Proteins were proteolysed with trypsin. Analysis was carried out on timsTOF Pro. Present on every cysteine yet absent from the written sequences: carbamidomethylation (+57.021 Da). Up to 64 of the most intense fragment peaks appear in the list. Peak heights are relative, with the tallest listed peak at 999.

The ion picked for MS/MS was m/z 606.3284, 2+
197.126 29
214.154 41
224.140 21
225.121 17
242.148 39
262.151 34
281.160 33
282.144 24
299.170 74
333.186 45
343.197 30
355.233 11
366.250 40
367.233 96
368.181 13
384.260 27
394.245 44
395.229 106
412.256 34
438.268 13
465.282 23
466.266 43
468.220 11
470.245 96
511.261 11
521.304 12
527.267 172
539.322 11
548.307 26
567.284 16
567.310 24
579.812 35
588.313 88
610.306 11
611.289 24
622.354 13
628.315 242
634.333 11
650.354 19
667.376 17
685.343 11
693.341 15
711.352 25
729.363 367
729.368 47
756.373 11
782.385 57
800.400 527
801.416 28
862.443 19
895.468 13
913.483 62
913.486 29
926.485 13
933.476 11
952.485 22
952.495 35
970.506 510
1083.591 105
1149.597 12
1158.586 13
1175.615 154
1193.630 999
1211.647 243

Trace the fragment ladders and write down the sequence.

The precursor at m/z 606.3284, charge 2+, has a neutral mass of 1210.642 Da.

Reading the y ions from the C-terminus, with water plus a proton (19.018) as the start:
y2 262.151: +243.133 = possibly D + K, or R + S
y3 333.186: +71.035 = A
y4 470.245: +137.059 = H
y5 527.267: +57.022 = G
y6 628.315: +101.048 = T
y7 729.363: +101.048 = T
y8 800.400: +71.037 = A
y9 913.486: +113.086 = L/I
y10 970.506: +57.020 = G
y11 1083.591: +113.085 = L/I
Intact peptide (MH+) less the final y ion: 128.06 = Q

b series, read from the N-terminus, starting from a proton (1.007):
b2 242.148: +241.141 = possibly L/I + Q
b3 299.170: +57.022 = G
b4 412.256: +113.086 = L/I

Together the steps give QLGLATTGHA[243.133 Da], with each open stretch written as its mass. Leu and Ile weigh the same, so both are written L.

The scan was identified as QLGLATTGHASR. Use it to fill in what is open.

243.133: SR, 243.133 by calculation
Total: 1210.642 Da calculated, 1210.642 Da from the precursor.

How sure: confident, 99%
Fragment assignments:
- a2+, 214.15
- b2-H2O+, 224.14
- b2-NH3+, 225.12
- b2+, 242.15
- y2+, 262.15
- b3-H2O+, 281.16
- b3-NH3+, 282.14
- b3+, 299.17
- y3+, 333.19
- int GLAT, 343.20
- int LGLA, 355.23
- a4+, 384.26
- b4-H2O+, 394.25
- b4-NH3+, 395.23
- b4+, 412.26
- b5-H2O+, 465.28
- b5-NH3+, 466.27
- y4+, 470.25
- y5+, 527.27
- b6-NH3+, 567.31
- y6-H2O+, 610.31
- y6-NH3+, 611.29
- y6+, 628.32
- b7-H2O+, 667.38
- y7-H2O+, 711.35
- y7+, 729.36
- y8-H2O+, 782.39
- y8+, 800.40
- b9-NH3+, 862.44
- y9-H2O+, 895.47
- y9+, 913.49
- b10-NH3+, 933.48
- y10-H2O+, 952.50
- y10+, 970.51
- y11+, 1083.59
- precursor+, 1211.65